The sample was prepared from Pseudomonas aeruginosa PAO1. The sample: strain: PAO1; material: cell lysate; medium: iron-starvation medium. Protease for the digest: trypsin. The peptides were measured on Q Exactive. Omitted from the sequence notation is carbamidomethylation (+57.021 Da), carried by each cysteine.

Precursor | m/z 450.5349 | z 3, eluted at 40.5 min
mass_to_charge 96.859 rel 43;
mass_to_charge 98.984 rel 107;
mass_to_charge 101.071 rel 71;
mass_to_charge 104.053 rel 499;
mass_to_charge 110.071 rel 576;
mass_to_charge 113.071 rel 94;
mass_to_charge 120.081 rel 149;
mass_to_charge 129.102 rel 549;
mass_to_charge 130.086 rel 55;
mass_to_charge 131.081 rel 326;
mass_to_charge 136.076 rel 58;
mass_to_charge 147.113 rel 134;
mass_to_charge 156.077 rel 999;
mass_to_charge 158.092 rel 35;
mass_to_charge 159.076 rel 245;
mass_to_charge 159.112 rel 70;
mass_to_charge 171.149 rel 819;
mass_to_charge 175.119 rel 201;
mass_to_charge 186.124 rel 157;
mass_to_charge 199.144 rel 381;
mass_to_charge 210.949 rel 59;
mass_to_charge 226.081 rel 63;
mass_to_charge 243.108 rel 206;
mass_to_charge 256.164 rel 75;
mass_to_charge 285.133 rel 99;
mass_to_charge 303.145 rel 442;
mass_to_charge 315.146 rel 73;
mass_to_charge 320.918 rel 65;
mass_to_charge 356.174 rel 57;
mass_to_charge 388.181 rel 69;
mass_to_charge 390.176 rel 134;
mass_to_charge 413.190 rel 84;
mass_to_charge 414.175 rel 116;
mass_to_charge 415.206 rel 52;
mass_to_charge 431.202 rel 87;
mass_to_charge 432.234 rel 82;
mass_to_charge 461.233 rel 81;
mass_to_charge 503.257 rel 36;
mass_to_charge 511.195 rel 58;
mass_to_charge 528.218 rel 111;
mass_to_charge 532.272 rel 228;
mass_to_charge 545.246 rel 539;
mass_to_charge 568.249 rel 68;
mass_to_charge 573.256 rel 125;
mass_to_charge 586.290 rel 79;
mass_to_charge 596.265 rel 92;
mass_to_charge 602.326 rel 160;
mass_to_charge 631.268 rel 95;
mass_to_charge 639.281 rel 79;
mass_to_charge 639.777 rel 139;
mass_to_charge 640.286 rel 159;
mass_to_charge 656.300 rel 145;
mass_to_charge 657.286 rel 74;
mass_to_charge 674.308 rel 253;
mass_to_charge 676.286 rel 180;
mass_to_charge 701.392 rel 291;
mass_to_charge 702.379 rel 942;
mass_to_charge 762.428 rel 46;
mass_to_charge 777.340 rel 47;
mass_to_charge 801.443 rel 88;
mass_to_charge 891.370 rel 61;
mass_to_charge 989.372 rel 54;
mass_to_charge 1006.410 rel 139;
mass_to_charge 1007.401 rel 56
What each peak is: 156.077 = y1, 110.071 = Imm-H, 545.246 = y4, 104.053 = Imm-M, 303.145 = y2, 131.081 = a2, 674.308 = b7, 159.076 = b2, 243.108 = int(NQ), 676.286 = y5, 186.124 = int(GK), 120.081 = Imm-F, 656.300 = b7-H2O, 639.777 = y11++, 1006.410 = y8, 390.176 = int(NQF), 573.256 = b6, 414.175 = y3-NH3, 528.218 = y4-NH3, 285.133 = y2-H2O, 631.268 = y11-NH3++, 596.265 = y10++, 431.202 = y3, 413.190 = y3-H2O, 657.286 = b7-NH3, 101.071 = Imm-Q, 388.181 = int(SGKD), 891.370 = y7, 989.372 = y8-NH3, 777.340 = y6
Leading candidate: ASGKDNTMNQFH
Estimated confidence: very high, 99%
PTMs: none
Formula: C55H84N18O20S
Calculated monoisotopic mass: 1348.5830 Da
Precursor mass error: -0.1 ppm
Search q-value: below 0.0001
Protein match: Isocitrate lyase (PA2634, Q9I0K4)
Location: 520-531
Organism: Pseudomonas aeruginosa